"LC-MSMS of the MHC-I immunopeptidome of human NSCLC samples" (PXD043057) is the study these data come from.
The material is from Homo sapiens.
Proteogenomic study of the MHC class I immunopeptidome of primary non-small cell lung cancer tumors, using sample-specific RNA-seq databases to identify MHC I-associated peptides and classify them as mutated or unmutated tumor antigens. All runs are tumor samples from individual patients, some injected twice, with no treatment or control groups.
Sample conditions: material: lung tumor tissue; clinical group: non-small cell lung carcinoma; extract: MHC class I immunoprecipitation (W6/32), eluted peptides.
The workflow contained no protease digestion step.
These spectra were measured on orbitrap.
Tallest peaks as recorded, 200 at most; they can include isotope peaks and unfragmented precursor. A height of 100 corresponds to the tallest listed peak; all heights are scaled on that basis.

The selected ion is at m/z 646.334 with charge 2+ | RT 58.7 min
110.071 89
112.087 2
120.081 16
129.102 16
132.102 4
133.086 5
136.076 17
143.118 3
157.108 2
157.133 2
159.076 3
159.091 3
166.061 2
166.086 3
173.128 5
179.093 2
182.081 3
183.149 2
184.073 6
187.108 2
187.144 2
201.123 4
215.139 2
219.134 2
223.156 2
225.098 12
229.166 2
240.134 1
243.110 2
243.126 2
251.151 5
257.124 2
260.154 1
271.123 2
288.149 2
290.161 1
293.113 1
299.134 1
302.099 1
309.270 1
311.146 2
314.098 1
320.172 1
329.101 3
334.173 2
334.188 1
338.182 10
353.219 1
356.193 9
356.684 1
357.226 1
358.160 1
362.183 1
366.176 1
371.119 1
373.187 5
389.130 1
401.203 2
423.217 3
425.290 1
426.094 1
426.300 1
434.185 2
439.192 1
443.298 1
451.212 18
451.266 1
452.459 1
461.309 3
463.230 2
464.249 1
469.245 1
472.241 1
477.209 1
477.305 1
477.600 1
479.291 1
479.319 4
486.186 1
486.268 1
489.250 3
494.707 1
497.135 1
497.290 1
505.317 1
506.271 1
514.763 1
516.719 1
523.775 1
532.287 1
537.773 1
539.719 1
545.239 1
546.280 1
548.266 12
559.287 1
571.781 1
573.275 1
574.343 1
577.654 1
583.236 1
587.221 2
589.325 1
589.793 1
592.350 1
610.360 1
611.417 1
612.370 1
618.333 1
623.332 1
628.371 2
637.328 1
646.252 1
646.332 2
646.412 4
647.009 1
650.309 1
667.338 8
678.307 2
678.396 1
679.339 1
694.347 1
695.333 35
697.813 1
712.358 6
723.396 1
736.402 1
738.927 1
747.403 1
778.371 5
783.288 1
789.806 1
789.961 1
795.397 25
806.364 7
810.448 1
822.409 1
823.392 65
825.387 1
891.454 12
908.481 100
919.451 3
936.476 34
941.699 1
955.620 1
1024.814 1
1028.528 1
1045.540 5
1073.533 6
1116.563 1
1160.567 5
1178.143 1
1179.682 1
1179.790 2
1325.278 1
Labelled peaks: 132.10: y1 +I | 219.13: y2 +S | 356.19: y3 +H | 288.15: b2 +RM | 451.21: b3 +Y | 548.27: b4 +P | 695.33: b5 +F | 823.39: b6 +Q | 936.48: b7 +I | 1073.53: b8 +H | 1160.57: b9 +S | 201.12: y2-H2O | 338.18: y3-H2O | 451.27: y4-H2O | 271.12: b2-NH3 | 434.19: b3-NH3 | 678.31: b5-NH3 | 806.36: b6-NH3 | 919.45: b7-NH3 | 571.78: b9-H2O++ | 260.15: a2 | 423.22: a3 | 667.34: a5 | 795.40: a6 | 908.48: a7 | 1045.54: a8 | 637.33: precursor-H2O++ | 646.33: precursor++ | 223.16: internal-IH-CO | 225.10: internal-HS | 251.15: internal-IH | 373.19: internal-PFQ | 486.27: internal-PFQI | 623.33: internal-PFQIH | 110.07: imm(H) | 112.09: imm(R-NH3) | 120.08: imm(F) | 136.08: imm(Y)
Interpretation: RMYPFQIHSI
Probability correct: 99%
Alternatives: n/a
Modifications: none | Matched intensity: 74% | Bond coverage: 8 of 9 | Taxon: Homo sapiens